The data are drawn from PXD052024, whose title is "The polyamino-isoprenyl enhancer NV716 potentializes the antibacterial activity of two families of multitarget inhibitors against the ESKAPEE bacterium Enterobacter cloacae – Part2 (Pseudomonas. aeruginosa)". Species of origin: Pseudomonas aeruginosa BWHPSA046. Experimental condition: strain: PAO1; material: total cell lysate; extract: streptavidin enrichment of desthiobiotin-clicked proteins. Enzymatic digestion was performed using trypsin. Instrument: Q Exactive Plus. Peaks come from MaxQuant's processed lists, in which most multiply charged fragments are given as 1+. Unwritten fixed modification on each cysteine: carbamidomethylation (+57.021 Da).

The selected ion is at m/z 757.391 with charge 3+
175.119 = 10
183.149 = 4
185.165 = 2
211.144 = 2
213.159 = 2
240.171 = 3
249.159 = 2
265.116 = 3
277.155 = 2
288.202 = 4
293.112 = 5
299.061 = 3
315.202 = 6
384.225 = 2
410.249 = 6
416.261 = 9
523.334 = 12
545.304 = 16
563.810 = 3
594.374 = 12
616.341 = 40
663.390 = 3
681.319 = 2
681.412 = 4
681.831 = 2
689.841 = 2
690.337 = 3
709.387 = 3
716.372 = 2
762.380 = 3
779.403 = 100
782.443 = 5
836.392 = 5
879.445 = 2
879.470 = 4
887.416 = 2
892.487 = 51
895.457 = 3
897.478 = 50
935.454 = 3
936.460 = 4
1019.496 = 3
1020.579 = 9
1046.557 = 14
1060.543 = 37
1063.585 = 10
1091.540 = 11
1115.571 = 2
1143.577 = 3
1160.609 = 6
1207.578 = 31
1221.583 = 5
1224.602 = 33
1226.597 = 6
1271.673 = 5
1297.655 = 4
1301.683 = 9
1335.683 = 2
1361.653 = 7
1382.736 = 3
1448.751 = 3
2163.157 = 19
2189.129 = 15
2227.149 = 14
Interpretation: RGPVIASTDYM[Oxidation]K[Carbamyl]LYAEQIR, probability 0.90
Elemental formula: C99H160N28O31S | Monoisotopic mass: 2269.1525 Da | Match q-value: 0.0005 | Protein: Pyruvate dehydrogenase E1 component (aceE, Q59637) | Position in protein: 790-808 | Protein's organism: Pseudomonas aeruginosa
Assigned peaks:
779.403,y6+
892.487,y7+
897.478,b9+
616.341,y5+
1060.543,b10+
1207.578,b11+
545.304,y4+
1046.557,y8-NH3+
594.374,b6+
523.334,b5+
175.119,y1+
1063.585,y8+
416.261,y3+
1361.653,b12-NH3+
410.249,b4+
782.443,b8+
879.470,b9-H2O+
288.202,y2+
690.337,b12++ M+1
1143.577,b11-CH4SO+
762.380,y6-NH3+
663.390,b7-H2O+
689.841,b12++
185.165,VI-CO internal
277.155,LY internal
249.159,LY-CO internal
213.159,VI internal